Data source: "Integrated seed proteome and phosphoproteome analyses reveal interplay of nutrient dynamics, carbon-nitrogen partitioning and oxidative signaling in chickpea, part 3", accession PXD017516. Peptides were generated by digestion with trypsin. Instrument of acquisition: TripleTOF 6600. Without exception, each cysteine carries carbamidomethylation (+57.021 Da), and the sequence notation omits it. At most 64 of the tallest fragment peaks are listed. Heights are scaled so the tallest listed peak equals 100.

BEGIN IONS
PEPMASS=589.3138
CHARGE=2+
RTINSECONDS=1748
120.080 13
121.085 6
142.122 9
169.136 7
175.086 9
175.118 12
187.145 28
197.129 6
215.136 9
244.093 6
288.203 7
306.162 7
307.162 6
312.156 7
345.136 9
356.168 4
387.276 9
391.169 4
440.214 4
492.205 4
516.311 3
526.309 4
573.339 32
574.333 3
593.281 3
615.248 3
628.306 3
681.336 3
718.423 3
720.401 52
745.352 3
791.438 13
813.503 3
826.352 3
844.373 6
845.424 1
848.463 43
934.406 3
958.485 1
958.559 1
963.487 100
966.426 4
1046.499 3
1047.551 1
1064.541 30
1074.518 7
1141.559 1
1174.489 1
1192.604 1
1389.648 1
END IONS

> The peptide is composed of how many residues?
11 residues in total.

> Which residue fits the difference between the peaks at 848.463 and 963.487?
The gap comes to 115.024. The residue that fits is aspartate (D), residue mass 115.027.

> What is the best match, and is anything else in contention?
LTDGAFGEVLR [secure]

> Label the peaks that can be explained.
F immonium at 120.080, y1 at 175.118, a2 at 187.145, b2-18 at 197.129, b2 at 215.136, int DGA at 244.093, y2 at 288.203, b3-18 at 312.156, y3 at 387.276, b5-18 at 440.214, y4 at 516.311, y5 at 573.339, y6 at 720.401, y7 at 791.438, y8 at 848.463, y9 at 963.487, y10 at 1064.541

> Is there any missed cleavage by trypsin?
Missed cleavages: none.

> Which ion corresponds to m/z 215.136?
The signal at m/z 215.136 is annotated b2: the first 2 residues (LT), charge 1+.

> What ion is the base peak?
m/z 963.487: y9, the last 9 residues (DGAFGEVLR), charge 1+.

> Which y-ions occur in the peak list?
y1, y2, y3, y4, y5, y6, y7, y8, y9 and y10.